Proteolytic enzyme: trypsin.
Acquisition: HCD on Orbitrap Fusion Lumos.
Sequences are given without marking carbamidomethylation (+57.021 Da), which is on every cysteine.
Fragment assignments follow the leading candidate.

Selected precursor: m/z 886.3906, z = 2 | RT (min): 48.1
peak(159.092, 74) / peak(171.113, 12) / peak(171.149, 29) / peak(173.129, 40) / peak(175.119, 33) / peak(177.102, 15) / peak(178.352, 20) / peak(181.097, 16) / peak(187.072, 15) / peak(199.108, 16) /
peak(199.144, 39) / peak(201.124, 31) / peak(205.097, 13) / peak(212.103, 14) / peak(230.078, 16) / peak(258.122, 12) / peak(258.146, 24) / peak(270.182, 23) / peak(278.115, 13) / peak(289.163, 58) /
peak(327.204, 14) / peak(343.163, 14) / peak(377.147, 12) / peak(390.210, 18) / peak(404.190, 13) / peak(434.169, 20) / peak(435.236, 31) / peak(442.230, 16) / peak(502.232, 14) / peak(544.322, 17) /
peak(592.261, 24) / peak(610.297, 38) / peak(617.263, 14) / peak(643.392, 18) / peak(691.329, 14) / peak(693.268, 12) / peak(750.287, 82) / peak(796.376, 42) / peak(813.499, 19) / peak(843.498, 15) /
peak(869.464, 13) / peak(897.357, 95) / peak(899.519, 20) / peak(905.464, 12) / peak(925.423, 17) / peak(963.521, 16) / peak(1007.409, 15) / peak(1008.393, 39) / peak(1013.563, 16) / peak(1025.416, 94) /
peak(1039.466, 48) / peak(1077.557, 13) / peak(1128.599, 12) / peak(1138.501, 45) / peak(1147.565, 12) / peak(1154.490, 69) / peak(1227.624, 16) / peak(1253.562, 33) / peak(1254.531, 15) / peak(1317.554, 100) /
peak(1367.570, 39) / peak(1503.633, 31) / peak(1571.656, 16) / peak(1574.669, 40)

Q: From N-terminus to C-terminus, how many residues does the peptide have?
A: It contains 16 residues.

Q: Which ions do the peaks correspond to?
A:
175.119: y1
289.163: y3
404.190: y4
693.268: y6
750.287: y7
897.357: y8
1025.416: y9
1138.501: y10
1367.570: y12
1571.656: y14
201.124: b2
258.146: b3
1007.409: y9-H2O
1008.393: y9-NH3
502.232: b5-NH3
617.263: b6-NH3
173.129: a2
230.078: DGG internal
343.163: NDI internal
377.147: FND internal
434.169: GFND internal

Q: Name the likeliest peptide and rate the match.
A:
#1 SLGFNDIQFGCEDGGR (confidence 99%)
Probable co-eluting peptide: VVAWYDNEWGYSQR [z=2] - b2 199.144, b3 270.182, y3 390.210, y5 610.297, y6 796.376, y7 925.423, y8 1039.466, y9 1154.490, y10 1317.554, y11 1503.633, y12 1574.669